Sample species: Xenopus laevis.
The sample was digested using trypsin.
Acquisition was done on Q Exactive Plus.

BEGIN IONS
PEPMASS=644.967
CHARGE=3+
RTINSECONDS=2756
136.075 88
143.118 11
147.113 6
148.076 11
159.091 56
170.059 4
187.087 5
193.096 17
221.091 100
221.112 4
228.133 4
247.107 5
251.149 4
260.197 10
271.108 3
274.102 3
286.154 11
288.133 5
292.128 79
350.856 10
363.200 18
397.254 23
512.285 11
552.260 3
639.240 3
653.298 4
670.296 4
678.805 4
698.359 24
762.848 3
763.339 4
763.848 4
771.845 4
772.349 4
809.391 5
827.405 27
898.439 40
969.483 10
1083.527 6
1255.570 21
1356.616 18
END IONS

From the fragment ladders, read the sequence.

The precursor has m/z 644.967 and charge 3+, which gives a neutral mass of 1931.879 Da.

y ladder (C-terminus first), start = water + proton (19.018):
y1 147.113: +128.095 = K
y2 260.197: +113.084 = L/I
y3 397.254: +137.057 = H
y4 512.285: +115.031 = D
y5 698.359: +186.074 = W
y6 827.405: +129.046 = E
y7 898.439: +71.034 = A
y8 969.483: +71.044 = A
y9 1083.527: +114.044 = N
y11 1255.570: +172.043 = a mass that would fit D + G
y12 1356.616: +101.046 = T
From the last y ion up to MH+: 576.27 = unidentified residues

b series, read from the N-terminus, starting from a proton (1.007):
b2 221.091: +220.084 = a mass that would fit G + Y
b3 292.128: +71.037 = A

From b 292.128, y 1356.616 and the neutral mass: 285.15 = a mass that would fit E + R, or V + W

So far the sequence reads <220.084>A<285.15>T<172.043>NAAEWDHLK, with masses in place of the unread parts. Each L may be isoleucine.

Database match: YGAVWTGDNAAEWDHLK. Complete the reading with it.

Gap 220.084 -> YG (220.085)
Gap 285.15 -> VW (285.148)
Gap 172.043 -> GD (172.048)
Peptide mass: 1931.880 Da (calculated).

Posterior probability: 99%
Fragment matches: 136.075 -> immonium Y, 147.113 -> y1, 159.091 -> immonium W, 193.096 -> a2, 221.091 -> b2, 228.133 -> internal GAV, 251.149 -> internal HL, 260.197 -> y2, 274.102 -> internal TGD, 286.154 -> internal VW, 288.133 -> internal WT, 292.128 -> b3, 397.254 -> y3, 512.285 -> y4, 552.260 -> internal WDHL, 670.296 -> y12-NH3++, 678.805 -> y12++, 698.359 -> y5, 762.848 -> y13-H2O++, 763.339 -> y13-NH3++, 763.848 -> y13-NH3++ isotope, 771.845 -> y13++, 772.349 -> y13++ isotope, 809.391 -> y6-H2O, 827.405 -> y6, 898.439 -> y7, 969.483 -> y8, 1083.527 -> y9, 1255.570 -> y11, 1356.616 -> y12